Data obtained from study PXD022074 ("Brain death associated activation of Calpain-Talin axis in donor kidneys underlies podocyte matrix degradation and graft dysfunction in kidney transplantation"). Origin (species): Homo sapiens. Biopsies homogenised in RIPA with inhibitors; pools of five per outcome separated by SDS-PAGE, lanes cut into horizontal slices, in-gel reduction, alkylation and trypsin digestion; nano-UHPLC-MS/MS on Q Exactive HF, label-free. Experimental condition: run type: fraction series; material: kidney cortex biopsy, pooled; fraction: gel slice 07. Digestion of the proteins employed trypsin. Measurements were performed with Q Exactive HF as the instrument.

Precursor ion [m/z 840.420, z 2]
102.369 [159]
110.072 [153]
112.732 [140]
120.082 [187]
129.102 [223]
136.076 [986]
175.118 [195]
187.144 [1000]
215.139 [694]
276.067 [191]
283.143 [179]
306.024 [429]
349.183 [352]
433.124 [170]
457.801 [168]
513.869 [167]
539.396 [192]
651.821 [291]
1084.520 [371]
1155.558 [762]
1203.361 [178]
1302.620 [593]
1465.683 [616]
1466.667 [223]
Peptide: TLYFADTYLKDSSR
Probability: 90%
Competing matches: nothing close
Modifications: none
Formula: C76H114N18O25
Share of listed intensity explained: 70%
Cleavages seen: 6 of 13
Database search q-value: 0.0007
Protein match: LLGL scribble cell polarity complex component 2 (LLGL2, Q6P1M3)
Residues: 715-728
Protein's organism: Homo sapiens
Observed mass: 1678.825 Da
Residues the ladder does not order: T1-L2, D6-D11
Ions assigned:
120.082: immonium F
136.076: immonium Y
175.118: y1
187.144: a2
215.139: b2
349.183: y3
651.821: y11^2
1084.520: y9
1155.558: y10
1302.620: y11
1465.683: y12